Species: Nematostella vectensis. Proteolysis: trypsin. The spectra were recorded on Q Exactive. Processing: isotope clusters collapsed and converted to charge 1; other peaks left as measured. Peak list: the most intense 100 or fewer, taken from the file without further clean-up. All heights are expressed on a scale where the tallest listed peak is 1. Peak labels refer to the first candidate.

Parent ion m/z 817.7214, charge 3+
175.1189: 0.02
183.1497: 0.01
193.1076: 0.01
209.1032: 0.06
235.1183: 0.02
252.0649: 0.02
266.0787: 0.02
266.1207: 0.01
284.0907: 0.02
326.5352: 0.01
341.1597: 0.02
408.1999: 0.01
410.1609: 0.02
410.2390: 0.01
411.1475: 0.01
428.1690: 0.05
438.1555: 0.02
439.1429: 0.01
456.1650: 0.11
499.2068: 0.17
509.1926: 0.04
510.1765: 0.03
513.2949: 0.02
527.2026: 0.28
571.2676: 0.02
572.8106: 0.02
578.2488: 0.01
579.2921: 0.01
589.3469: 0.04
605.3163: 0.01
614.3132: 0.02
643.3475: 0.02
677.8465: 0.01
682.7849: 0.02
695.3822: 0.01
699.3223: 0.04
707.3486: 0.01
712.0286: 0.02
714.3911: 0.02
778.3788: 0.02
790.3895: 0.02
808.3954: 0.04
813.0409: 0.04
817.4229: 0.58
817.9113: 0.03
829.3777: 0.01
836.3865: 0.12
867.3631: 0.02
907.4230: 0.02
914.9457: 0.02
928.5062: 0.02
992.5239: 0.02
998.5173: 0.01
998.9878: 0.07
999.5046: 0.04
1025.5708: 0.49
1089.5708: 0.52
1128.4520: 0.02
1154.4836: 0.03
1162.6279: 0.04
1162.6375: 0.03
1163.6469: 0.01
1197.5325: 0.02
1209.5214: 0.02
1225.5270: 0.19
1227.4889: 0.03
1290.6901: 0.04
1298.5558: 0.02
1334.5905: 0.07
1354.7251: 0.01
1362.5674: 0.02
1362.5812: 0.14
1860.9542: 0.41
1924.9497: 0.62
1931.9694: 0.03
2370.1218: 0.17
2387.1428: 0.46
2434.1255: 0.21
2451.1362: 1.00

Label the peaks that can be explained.
175.1189 y1; 579.2921 y5; 707.3486 y6; 778.3788 y7; 992.5239 y9; 1089.5708 y10; 677.8465 y13++; 1924.9497 y18; 456.1650 b4; 527.2026 b5; 867.3631 b8; 1154.4836 b11; 1225.5270 b12; 1362.5812 b13; 643.3475 y6-CH4SO; 714.3911 y7-CH4SO; 1025.5708 y10-CH4SO; 1162.6279 y11-CH4SO; 1290.6901 y13-CH4SO; 1860.9542 y18-CH4SO; 438.1555 b4-H2O; 509.1926 b5-H2O; 428.1690 a4; 499.2068 a5; 1197.5325 a12; 1334.5905 a13; 2451.1362 parent; 341.1597 internal-PGW; 571.2676 internal-PGWMV

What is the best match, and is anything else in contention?
* C(cam)GTHAPGWMVGAHPTLAQGM(ox)VTR (prob. 0.99)

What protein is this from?
UMOD/GP2/OIT3-like D8C domain-containing protein (NEMVEDRAFT_v1g239785, A7RPI3), residues 101 to 123; number of other genes with the same peptide: 1.

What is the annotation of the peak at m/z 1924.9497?
m/z 1924.9497 represents y18, namely the last 18 residues (PGWMVGAHPTLAQGMVTR), charge 1+.